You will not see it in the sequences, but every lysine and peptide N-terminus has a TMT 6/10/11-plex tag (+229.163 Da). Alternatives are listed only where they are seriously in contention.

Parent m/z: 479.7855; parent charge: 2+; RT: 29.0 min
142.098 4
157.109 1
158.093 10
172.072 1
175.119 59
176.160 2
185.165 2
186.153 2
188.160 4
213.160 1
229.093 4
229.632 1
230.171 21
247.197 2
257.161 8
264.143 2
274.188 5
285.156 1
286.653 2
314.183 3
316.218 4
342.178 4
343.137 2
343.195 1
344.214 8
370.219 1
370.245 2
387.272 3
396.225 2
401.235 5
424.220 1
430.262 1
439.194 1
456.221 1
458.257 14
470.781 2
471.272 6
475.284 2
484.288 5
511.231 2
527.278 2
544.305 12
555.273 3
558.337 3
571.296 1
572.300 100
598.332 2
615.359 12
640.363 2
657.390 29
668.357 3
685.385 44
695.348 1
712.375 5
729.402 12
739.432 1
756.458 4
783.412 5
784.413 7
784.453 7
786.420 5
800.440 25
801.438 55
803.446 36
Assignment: NGGNLVR [0.99]
PTMs: only the fixed ones
Calculated monoisotopic mass: 957.5559 Da
Cleavages seen: 6 of 6
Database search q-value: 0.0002
Measured neutral mass: 957.556 Da
Residues whose order the peaks leave open: none
Peak labels:
m/z 157.109: y1-H2O
m/z 158.093: y1-NH3
m/z 172.072: int GN
m/z 175.119: y1
m/z 185.165: int LV-CO
m/z 213.160: int LV
m/z 229.093: int GGN
m/z 230.171: intact tag
m/z 257.161: y2-NH3
m/z 274.188: y2
m/z 285.156: int GNL
m/z 316.218: a1
m/z 342.178: int GGNL
m/z 344.214: b1
m/z 370.245: y3-NH3
m/z 387.272: y3
m/z 401.235: b2
m/z 430.262: a3
m/z 458.257: b3
m/z 470.781: p-H2O 2+
m/z 471.272: p-NH3 2+
m/z 484.288: y4-NH3
m/z 544.305: a4
m/z 555.273: b4-NH3
m/z 558.337: y5
m/z 572.300: b4
m/z 598.332: y6-NH3
m/z 615.359: y6
m/z 657.390: a5
m/z 668.357: b5-NH3
m/z 685.385: b5
m/z 756.458: a6
m/z 784.453: b6

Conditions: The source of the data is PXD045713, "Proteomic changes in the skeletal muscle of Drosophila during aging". Taxon: Drosophila melanogaster. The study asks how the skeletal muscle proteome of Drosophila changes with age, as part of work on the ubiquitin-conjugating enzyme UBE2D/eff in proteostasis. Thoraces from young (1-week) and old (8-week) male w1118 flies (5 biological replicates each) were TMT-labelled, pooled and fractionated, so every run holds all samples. Recorded for this sample: run type: fraction series; strain: w1118; material: thorax (skeletal muscle), male; mixed conditions: age 1 week and 8 weeks; fraction: 12. The protein sample was treated with trypsin for digestion. Precursors were fragmented using HCD; instrument: Orbitrap Fusion.